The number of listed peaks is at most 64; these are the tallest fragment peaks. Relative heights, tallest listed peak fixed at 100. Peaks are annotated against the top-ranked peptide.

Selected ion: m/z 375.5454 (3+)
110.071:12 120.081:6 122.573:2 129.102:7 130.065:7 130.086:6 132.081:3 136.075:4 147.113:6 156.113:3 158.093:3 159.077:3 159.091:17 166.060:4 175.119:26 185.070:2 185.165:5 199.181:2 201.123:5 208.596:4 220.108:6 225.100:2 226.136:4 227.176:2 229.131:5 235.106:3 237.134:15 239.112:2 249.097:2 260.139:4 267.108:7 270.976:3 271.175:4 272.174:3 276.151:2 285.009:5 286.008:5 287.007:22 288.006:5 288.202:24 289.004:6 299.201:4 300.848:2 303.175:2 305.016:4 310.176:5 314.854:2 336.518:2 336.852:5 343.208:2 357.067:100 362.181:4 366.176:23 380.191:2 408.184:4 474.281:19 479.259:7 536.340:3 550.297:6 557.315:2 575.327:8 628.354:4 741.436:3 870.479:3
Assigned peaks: y1 +R at 175.119; y2 +L at 288.202; y3 +W at 474.281; y4 +T at 575.327; b2 +VH at 237.134; b3 +E at 366.176; b4 +L at 479.259; b5 +A at 550.297; y1-NH3 at 158.093; y2-NH3 at 271.175; y3-NH3²⁺ at 229.131; y4-H2O at 557.315; y5-H2O at 628.354; y6-H2O at 741.436; y7-H2O at 870.479; HEL-H2O internal at 362.181; HEL internal at 380.191; Imm-H at 110.071; Imm-W at 159.091
Likeliest peptide: VHELATWLR (very high, 99%)
PTMs: none | Calculated mass: 1123.6138 Da | Share of listed intensity explained: 39% | Cleavages seen: 7 of 8 | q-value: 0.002 | Neutral mass: 1123.614 Da | Order taken from the database: V1-H2

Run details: Digestion protease: trypsin. The spectra come from Q Exactive, and fragmentation was by HCD.